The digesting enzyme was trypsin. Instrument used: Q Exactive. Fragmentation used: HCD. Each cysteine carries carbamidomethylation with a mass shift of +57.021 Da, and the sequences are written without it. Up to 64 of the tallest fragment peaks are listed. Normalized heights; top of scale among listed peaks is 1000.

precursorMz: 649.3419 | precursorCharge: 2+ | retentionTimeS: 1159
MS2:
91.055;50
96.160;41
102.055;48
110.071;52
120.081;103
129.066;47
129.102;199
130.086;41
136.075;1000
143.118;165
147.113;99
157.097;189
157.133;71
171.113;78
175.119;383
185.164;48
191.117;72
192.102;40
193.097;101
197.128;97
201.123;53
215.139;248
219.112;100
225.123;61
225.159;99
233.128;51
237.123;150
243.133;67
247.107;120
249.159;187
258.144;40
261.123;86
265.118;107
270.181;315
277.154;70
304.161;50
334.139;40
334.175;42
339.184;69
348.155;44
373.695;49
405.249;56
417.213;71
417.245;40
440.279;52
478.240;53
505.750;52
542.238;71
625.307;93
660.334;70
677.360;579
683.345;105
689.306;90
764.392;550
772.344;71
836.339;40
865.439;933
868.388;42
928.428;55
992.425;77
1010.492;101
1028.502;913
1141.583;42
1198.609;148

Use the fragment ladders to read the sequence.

The precursor sits at m/z 649.3419 with charge 2+, so the neutral mass is 1296.669 Da.

Take water plus a proton (19.018) as the start and read the y series from the C-terminus:
y1 175.119: +156.101 = R
y2 304.161: +129.042 = E
y3 417.245: +113.084 = L/I
y5 677.360: +260.115 = a gap that could be L/I + M(+15.99), or P + Y
y6 764.392: +87.032 = S
y7 865.439: +101.047 = T
y8 1028.502: +163.063 = Y
y9 1141.583: +113.081 = L/I
y10 1198.609: +57.026 = G
Delta (MH+ - last y): 99.07 = V

b series read N-terminus first; origin at a proton (1.007):
b ion 157.097: +156.090 = a gap that could be R, or G + V
b ion 270.181: +113.084 = L/I

Result: VGLYTS<260.115>LER, incomplete where a mass is shown. Read L as L or I.

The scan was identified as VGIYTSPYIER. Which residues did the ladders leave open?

- PY: calculated 260.116, observed 260.115
Peptide mass: 1296.671 Da (calculated).

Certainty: very high, 99%
Fragment assignments: {"102.055": "immonium E", "129.102": "a(2)", "136.075": "immonium Y", "143.118": "int(GI-CO)", "157.097": "b(2)", "171.113": "int(GI)", "175.119": "y(1)", "215.139": "int(IE-CO)", "225.123": "int(IE-H2O)", "233.128": "int(PY-CO)", "237.123": "int(YT-CO)", "243.133": "int(IE)", "247.107": "int(YT-H2O)", "249.159": "int(IY-CO)", "261.123": "int(PY)", "265.118": "int(YT)", "270.181": "b(3)", "277.154": "int(IY)", "304.161": "y(2)", "334.175": "int(GIY)", "339.184": "y(5)++", "348.155": "int(SPY)", "373.695": "y(6)-H2O++", "417.245": "y(3)", "505.750": "y(8)-H2O++", "660.334": "y(5)-NH3", "677.360": "y(5)", "764.392": "y(6)", "865.439": "y(7)", "1010.492": "y(8)-H2O", "1028.502": "y(8)", "1141.583": "y(9)", "1198.609": "y(10)"}